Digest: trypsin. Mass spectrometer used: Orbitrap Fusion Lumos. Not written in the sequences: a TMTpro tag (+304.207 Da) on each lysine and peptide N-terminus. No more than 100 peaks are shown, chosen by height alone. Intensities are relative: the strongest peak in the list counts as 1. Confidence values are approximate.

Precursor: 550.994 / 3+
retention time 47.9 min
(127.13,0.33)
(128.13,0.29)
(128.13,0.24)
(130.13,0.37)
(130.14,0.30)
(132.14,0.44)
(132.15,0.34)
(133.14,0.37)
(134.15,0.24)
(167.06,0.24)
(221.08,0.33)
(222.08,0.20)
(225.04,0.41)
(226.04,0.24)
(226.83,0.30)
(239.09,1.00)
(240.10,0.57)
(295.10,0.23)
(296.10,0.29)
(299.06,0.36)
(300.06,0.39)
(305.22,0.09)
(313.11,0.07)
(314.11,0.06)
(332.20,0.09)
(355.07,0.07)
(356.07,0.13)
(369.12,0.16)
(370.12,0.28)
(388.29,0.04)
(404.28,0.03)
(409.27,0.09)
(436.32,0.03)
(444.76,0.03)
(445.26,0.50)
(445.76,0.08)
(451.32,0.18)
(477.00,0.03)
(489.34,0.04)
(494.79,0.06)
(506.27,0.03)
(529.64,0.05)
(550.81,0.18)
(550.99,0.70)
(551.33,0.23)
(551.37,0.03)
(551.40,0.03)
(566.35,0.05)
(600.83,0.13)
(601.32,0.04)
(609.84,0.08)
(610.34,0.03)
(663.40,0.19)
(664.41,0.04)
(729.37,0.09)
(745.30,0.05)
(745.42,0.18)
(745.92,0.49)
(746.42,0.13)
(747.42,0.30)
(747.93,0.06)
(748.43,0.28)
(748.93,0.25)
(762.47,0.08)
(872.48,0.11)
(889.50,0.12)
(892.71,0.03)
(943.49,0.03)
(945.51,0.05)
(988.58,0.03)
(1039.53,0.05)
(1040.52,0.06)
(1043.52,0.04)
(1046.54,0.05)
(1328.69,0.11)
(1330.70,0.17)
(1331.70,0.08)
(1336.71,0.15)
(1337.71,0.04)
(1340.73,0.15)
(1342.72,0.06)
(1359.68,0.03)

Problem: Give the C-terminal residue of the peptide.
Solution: Residue: lysine (K).

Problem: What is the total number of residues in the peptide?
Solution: The peptide is 9 residues long.

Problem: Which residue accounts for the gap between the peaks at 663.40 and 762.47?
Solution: Gap: 99.07 | Match: valine (V) | Residue mass: 99.07

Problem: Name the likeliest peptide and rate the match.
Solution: LAREDVPDK [99%]

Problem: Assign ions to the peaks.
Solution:
127.13,reporter
128.13,reporter
128.13,reporter
130.13,reporter
130.14,reporter
132.14,reporter
132.15,reporter
133.14,reporter
134.15,reporter
305.22,cleaved tag
332.20,y3^2+
445.26,b5^2+
445.76,b5^2+ M+1
451.32,y1
489.34,b2
494.79,b6^2+
550.99,precursor^3+
551.33,precursor^3+ M+1
566.35,y2
600.83,b8^2+
663.40,y3
664.41,y3 M+1
762.47,y4
872.48,b5-NH3
889.50,b5
988.58,b6

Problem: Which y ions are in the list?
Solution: y1, y2, y3 and y4.

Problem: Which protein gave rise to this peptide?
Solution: Malate dehydrogenase (mdh, Q6MM15), residues 243 to 251.